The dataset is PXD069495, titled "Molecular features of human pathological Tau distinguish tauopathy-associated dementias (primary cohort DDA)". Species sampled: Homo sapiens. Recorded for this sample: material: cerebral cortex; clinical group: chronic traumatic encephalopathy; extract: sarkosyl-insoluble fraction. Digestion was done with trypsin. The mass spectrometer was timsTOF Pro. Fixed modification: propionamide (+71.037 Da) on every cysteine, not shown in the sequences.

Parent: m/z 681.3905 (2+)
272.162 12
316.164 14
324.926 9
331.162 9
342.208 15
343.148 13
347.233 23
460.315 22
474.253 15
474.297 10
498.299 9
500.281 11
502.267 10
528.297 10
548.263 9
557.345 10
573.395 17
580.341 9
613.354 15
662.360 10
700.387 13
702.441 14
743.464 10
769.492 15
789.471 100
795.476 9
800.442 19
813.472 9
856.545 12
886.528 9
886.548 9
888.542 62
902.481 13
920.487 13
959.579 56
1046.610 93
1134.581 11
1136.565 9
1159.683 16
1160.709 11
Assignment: MALSAVSELILSK (near certain)
PTMs: none
Molecular formula: C60H108N14O19S
Calculated mass: 1360.7636 Da
Precursor error: +2.1 ppm
Bonds covered: 9 of 12
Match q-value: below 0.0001
Protein's organism: Homo sapiens
Measured neutral mass: 1360.766 Da
Annotation: internal ALS at 272.162 | b3 at 316.164 | y3 at 347.233 | y4 at 460.315 | y5 at 573.395 | y11++ at 580.341 | y6 at 702.441 | y7 at 789.471 | y8 at 888.542 | b9 at 902.481 | y9 at 959.579 | y10 at 1046.610 | y11 at 1159.683